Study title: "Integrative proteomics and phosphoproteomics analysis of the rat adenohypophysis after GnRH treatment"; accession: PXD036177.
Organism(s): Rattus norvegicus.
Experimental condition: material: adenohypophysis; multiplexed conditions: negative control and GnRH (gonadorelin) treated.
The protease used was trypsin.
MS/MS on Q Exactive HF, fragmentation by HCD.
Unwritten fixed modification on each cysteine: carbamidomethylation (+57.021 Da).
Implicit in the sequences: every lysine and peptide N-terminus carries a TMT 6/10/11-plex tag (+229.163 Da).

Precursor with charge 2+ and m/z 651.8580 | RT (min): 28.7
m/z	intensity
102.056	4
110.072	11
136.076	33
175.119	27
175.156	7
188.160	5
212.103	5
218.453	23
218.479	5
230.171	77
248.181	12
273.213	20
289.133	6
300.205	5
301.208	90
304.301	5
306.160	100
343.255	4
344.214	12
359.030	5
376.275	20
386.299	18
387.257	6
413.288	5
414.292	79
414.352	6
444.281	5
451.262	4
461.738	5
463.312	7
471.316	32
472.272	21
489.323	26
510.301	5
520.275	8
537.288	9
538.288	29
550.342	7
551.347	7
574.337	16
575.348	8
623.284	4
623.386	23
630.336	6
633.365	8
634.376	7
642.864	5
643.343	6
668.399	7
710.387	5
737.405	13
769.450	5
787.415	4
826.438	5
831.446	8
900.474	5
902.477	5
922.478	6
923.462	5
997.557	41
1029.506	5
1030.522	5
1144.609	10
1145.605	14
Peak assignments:
175.12: y1
230.17: whole tag
289.13: y2-NH3
306.16: y2
344.21: b1
444.28: a2
472.27: b2
643.34: precursor-NH3(2+)
668.40: b4
769.45: b5
831.45: y7
997.56: b7
Top hit: NQPVTLDMR 98%
Formula: C52[13C]4H96N15[15N]O17S
Share of listed intensity explained: 32%
Bonds covered: 6 of 8
Source protein: Nucleotidyltransferase MB21D2 (Mb21d2, D4ACS3)
Taxon: Rattus norvegicus
Neutral mass: 1301.701 Da
Residues whose order the peaks leave open: P3-V4, L6-D7